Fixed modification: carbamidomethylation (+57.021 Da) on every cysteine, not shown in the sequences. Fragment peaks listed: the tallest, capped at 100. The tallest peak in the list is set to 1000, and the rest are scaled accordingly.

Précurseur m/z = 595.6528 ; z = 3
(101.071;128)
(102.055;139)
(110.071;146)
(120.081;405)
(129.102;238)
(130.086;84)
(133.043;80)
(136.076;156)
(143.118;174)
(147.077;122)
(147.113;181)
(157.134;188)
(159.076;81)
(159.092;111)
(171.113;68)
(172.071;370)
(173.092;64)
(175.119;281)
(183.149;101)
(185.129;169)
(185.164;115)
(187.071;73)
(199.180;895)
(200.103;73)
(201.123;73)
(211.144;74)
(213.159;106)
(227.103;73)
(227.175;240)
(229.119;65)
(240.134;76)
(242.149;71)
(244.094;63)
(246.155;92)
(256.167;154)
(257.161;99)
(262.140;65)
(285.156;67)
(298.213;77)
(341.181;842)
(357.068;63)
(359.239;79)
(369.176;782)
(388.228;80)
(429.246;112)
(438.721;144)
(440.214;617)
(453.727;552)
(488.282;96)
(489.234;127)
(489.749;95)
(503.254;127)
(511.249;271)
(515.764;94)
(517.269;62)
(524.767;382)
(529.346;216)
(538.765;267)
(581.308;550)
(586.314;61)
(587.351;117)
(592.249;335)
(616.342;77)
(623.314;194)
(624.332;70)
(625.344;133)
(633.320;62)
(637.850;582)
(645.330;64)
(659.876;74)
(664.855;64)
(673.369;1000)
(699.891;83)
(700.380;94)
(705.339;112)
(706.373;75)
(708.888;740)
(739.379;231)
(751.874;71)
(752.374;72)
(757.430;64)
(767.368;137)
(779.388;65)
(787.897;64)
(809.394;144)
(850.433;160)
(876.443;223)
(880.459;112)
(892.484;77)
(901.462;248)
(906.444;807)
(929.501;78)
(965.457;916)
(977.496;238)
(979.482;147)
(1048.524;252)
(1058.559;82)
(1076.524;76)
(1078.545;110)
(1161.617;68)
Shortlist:
#1 [Gln->pyro-Glu]-QSGLAALIATHNHELAR: very strong, 99%
Formula: C77H125N25O24 | Calculated mass: 1783.9329 Da | Intensity explained: 45% | Backbone bonds with an ion: 13 of 16 | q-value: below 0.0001 | Observed mass: 1783.937 Da
Explained peaks: 673.369 y12++, 341.181 a4, 369.176 b4, 708.888 y13++, 440.214 b5, 637.850 y11++, 581.308 y10++, 524.767 y9++, 175.119 y1, 511.249 b6, 1048.524 y9, 977.496 y8, 739.379 y6, 876.443 y7, 256.167 int LAA, 110.071 H immonium, 438.721 y7++, 102.055 E immonium, 625.344 y5, 101.071 Q immonium, 705.339 b14-NH3++, 488.282 y4, 700.380 y13-NH3++, 515.764 y9-H2O++, 246.155 y2, 359.239 y3, 892.484 b10-NH3, 298.213 int ALI, 242.149 int GLA, 624.332 b7, 1161.617 y10, 664.855 y12-NH3++

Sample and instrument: The proteins had been digested by trypsin. Instrument and fragmentation method: Orbitrap Exploris 480, HCD.